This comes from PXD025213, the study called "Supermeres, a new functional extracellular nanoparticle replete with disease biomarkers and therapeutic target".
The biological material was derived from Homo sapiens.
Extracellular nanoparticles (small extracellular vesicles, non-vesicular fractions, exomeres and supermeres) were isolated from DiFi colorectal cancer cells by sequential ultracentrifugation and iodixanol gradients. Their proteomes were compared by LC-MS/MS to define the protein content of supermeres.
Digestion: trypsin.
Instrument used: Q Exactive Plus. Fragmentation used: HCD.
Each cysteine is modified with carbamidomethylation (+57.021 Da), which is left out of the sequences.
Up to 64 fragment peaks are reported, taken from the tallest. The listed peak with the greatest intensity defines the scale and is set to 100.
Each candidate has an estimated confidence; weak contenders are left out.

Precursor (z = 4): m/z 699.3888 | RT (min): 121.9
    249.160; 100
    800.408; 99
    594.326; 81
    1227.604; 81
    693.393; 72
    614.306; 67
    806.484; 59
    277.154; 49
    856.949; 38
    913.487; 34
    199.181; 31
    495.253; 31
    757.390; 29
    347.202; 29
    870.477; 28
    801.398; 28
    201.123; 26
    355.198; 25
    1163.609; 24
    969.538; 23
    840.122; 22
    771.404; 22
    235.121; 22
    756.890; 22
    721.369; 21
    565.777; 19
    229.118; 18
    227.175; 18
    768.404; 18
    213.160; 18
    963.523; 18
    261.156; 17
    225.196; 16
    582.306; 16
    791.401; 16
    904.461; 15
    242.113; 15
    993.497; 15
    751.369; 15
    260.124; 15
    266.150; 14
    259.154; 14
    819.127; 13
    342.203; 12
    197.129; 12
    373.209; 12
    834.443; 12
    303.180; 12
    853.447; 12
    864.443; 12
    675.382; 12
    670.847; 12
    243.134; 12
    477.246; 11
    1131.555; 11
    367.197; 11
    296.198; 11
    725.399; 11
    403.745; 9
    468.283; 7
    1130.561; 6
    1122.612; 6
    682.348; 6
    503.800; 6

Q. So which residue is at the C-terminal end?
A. The residue is lysine (K).

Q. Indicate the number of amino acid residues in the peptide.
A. The peptide has 25 residues.

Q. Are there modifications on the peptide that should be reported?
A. Affirmative: oxidation on M22.

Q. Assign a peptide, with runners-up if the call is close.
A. YLPPATQVVLISATLPHEILEM[Oxidation]TNK (confidence 99%)

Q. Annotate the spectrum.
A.
  199.181 internal LI-CO
  201.123 internal IS
  213.160 internal VL
  227.175 internal LI
  235.121 internal PH
  242.113 internal SAT-H2O
  243.134 internal EI
  249.160 a2+
  260.124 internal SAT
  261.156 y2+
  266.150 internal PPA
  277.154 b2+
  367.197 internal PPAT
  373.209 internal ISAT
  477.246 internal LPHE
  495.253 internal PPATQ
  565.777 y9++
  582.306 y10-CH4SO++
  594.326 internal PPATQV
  614.306 y10++
  670.847 y11++
  675.382 y18+++
  721.369 y12++
  751.369 y6+
  756.890 y13++
  757.390 y13++ iso1
  768.404 y14-CH4SO++
  771.404 b7+
  791.401 y14-H2O++
  800.408 y14++
  840.122 y23+++
  853.447 b8-NH3+
  856.949 y15++
  864.443 y7+
  870.477 b8+
  913.487 y16++
  969.538 b9+
  993.497 y8+
  1130.561 y9+
  1163.609 y10-CH4SO+
  1227.604 y10+

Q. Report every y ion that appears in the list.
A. y2, y6, y7, y8, y9, y10, y11, y12, y13, y14, y15, y16, y18 and y23.

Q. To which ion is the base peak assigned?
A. Ion: a2+. m/z: 249.160. Corresponds to the first 2 residues (YL), charge 1+, minus CO.

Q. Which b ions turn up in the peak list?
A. b2, b7, b8 and b9.